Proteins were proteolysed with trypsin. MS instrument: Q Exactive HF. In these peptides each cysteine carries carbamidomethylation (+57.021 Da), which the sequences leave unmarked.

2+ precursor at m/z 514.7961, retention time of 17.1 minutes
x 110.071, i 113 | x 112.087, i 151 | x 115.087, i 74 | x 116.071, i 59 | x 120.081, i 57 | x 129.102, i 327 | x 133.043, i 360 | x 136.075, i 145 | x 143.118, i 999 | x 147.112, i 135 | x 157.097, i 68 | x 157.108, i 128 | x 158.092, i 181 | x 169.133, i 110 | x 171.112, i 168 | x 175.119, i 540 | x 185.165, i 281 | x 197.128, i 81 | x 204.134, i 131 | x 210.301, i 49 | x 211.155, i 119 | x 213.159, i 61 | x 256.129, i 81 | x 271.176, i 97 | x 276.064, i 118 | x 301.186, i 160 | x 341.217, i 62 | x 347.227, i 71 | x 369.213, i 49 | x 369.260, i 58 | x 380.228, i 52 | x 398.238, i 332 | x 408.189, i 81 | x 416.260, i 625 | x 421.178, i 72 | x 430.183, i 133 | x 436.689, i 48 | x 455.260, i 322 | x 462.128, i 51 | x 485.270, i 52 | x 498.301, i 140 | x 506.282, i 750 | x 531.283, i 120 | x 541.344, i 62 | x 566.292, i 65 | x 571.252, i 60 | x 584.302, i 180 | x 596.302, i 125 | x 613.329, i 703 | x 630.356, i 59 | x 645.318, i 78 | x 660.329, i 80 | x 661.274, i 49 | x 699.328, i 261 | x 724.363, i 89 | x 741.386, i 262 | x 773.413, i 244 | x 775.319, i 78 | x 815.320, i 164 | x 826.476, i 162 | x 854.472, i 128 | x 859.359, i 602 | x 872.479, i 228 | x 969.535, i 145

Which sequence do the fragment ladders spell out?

The neutral mass calculated from the precursor m/z 514.7961 and charge 2+ is 1027.578 Da.

y ladder from the C-terminus, baseline water + proton = 19.018:
y1 175.119: +156.101 = R
y3 416.260: +241.141 = a gap (could be L/I + Q, in either order)
y4 531.283: +115.023 = D
y5 660.329: +129.046 = E
y6 773.413: +113.084 = L/I
y7 872.479: +99.066 = V
Subtract the last y ion from the whole peptide (MH+): 156.11 = R

The b-ion series, read from the N-terminus, with a start of 1.007 (one proton):
b? 369.260: +368.253 = unidentified residues
b? 498.301: +129.041 = E
b? 613.329: +115.028 = D
b? 741.386: +128.057 = Q
b? 854.472: +113.086 = L/I
Whole peptide (MH+, less water) minus the last b ion: 156.10 = R

With a calculated mass of 1027.577 Da, RVLEDQLR is the matched peptide. The mass differences alone cannot distinguish L from I.

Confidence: very strong, 99%
Interpreted peaks: parent-NH3++ = 506.28 | b5 = 613.33 | y3 = 416.26 | y1 = 175.12 | b6 = 741.39 | y6 = 773.41 | y7 = 872.48 | y1-NH3 = 158.09 | a7 = 826.48 | imm(R-NH3) = 112.09 | b4 = 498.30 | b7 = 854.47 | y1-H2O = 157.11 | b5-NH3 = 596.30 | y4 = 531.28 | y2-NH3 = 271.18 | b6-NH3 = 724.36 | y5 = 660.33 | b3 = 369.26